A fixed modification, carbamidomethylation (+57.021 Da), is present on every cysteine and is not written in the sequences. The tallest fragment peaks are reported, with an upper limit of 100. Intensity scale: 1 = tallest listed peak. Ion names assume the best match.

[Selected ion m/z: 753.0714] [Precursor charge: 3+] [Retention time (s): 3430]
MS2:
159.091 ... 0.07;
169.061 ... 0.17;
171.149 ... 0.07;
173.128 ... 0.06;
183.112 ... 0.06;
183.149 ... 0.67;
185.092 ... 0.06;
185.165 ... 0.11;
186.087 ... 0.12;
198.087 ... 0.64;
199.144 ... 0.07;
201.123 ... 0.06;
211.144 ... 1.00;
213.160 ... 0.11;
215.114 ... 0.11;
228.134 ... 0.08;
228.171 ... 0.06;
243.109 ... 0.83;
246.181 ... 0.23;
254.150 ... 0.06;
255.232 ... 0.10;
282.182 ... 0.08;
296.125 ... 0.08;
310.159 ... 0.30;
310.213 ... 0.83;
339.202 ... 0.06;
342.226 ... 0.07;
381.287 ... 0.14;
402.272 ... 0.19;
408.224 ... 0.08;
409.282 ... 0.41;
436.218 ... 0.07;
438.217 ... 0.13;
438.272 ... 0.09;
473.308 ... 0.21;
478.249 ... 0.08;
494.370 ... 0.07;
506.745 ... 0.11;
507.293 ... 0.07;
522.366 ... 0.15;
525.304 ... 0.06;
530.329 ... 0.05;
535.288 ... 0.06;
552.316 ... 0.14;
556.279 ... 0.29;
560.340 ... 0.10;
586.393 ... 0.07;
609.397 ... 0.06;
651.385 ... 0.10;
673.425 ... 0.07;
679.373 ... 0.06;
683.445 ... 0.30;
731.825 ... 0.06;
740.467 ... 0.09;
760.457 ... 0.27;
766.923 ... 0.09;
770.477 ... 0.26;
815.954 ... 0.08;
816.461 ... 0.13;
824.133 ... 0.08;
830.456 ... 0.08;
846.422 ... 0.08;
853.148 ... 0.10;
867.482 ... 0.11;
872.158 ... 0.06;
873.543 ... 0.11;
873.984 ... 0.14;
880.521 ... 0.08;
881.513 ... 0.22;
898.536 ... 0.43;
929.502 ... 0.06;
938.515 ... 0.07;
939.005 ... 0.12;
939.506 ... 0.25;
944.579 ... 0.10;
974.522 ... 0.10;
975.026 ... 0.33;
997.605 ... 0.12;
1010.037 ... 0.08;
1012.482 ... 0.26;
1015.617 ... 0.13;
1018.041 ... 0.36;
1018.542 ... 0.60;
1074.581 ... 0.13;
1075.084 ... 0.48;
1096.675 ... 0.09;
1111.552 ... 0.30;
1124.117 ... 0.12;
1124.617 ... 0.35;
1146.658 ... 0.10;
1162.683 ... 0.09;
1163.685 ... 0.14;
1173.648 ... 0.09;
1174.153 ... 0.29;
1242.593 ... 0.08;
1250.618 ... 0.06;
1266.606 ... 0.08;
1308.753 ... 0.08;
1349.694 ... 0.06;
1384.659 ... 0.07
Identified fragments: {"y2": 246.181, "y4": 473.308, "y5": 560.340, "y6": 673.425, "y7": 760.457, "y8": 873.543, "y9": 944.579, "y10": 1015.617, "y11": 1146.658, "b10": 1012.482, "b10++": 506.745, "b11": 1111.552, "b11++": 556.279, "b12": 1242.593, "b14": 1384.659, "y2-H2O": 228.171, "y10-H2O": 997.605}
Call: (pyro)-QSGASVRTQNVMAALSISNIVK
Estimated probability: 90%
Modified residues: cyclisation to pyroglutamate on the N-terminus
Calculated monoisotopic mass: 2256.1896 Da
Explained intensity: 15%
Backbone bonds with an ion: 10 of 21
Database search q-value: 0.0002
Protein: T-complex protein 1 subunit alpha (CCT1, P12613)
Species: Drosophila melanogaster
Observed mass: 2256.192 Da
Residues whose order the peaks leave open: Q1-N10, N19-I20, V21-K22

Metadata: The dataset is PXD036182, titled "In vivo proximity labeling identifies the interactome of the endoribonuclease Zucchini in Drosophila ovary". The analysed material came from Drosophila melanogaster. Sample conditions: material: ovary; extract: streptavidin-enriched biotinylated peptides. Cleavage enzyme: trypsin. The mass spectrometer used was Orbitrap Eclipse, with HCD as the fragmentation method.